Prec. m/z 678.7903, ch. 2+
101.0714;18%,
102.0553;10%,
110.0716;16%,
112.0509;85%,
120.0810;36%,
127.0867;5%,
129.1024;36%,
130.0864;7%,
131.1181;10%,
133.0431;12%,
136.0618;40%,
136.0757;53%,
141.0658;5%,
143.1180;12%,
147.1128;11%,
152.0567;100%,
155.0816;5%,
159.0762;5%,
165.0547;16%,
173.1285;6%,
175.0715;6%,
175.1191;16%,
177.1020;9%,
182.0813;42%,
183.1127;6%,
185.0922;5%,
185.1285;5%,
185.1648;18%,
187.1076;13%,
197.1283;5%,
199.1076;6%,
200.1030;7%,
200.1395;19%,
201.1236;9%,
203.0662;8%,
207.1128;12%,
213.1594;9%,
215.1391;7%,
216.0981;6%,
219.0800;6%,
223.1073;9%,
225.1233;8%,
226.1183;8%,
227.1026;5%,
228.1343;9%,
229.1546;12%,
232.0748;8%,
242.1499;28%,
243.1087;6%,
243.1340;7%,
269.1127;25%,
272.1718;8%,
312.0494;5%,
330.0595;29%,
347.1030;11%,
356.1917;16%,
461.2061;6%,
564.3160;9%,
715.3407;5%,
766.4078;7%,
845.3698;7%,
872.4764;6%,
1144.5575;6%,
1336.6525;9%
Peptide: LQNLDGTC(cam)ADSY
Probability correct: 70%
Next best: other [30%]
Measured neutral mass: 1355.566 Da
What each peak is:
- y1, 182.0813
- y2, 269.1127
- b2, 242.1499
- b3, 356.1917
- b2-NH3, 225.1233
- Imm-Q, 101.0714
- Imm-C(cam), 133.0431
- Imm-Y, 136.0757

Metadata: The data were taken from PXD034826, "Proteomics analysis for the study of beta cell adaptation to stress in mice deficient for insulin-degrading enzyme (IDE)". The specimen is from Mus musculus. Recorded for this sample: strain: NOD; material: pancreatic islets. Digest: trypsin. These spectra were measured on timsTOF. Processing: isotope clusters collapsed and converted to charge 1; other peaks left as measured.